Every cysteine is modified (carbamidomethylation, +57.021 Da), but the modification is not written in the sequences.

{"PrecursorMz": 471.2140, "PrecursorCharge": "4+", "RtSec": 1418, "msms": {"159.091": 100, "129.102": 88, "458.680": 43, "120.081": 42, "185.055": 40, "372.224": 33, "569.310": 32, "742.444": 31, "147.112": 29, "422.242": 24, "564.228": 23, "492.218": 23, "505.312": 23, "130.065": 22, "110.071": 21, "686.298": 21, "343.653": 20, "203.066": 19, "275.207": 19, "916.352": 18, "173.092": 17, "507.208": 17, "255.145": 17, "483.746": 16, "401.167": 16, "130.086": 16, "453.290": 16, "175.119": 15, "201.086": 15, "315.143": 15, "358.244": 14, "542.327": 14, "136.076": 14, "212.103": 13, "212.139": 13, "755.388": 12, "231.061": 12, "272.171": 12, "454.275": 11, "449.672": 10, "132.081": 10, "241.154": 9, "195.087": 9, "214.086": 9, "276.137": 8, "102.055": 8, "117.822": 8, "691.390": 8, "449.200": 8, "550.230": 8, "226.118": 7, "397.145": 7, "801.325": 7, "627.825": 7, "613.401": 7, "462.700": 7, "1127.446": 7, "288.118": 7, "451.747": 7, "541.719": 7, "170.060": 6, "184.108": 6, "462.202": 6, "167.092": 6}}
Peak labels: 110.071 imm(H); 120.081 imm(F); 129.102 y1-H2O; 130.086 y1-NH3; 136.076 imm(Y); 147.112 y1; 159.091 imm(W); 167.092 int GH-CO; 184.108 int PN-CO; 195.087 int GH; 203.066 a2; 212.103 int PN; 231.061 b2; 275.207 y2; 276.137 int M[Oxidation]K; 358.244 y3-CH4SO; 401.167 b7(2+); 422.242 y3; 449.672 b8-H2O(2+); 451.747 y7-CH4SO(2+); 458.680 b8(2+); 483.746 y7(2+); 492.218 int YRGD; 505.312 y4-CH4SO; 507.208 b9(2+); 564.228 b10(2+); 569.310 y4; 691.390 y5-CH4SO; 755.388 y5; 801.325 b7; 916.352 b8; 1127.446 b10
Putative peptide: N[Deamidated]DGHYRGDPNWFM[Oxidation]KK [fairly confident, 95%]
Formula: C83H116N24O25S
Calculated monoisotopic mass: 1880.8264 Da
Share of listed intensity explained: 62%
Protein: Transgelin (TAGLN, Q01995)
Neutral mass: 1880.827 Da

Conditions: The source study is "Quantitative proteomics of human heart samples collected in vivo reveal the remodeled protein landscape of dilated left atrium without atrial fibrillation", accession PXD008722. Sample organism: Homo sapiens. Conditions of this sample: material: right atrium biopsy; clinical group: mitral valve regurgitation; fraction: 9. Protein cleavage by trypsin. Fragment spectra were generated by HCD and measured on Q Exactive.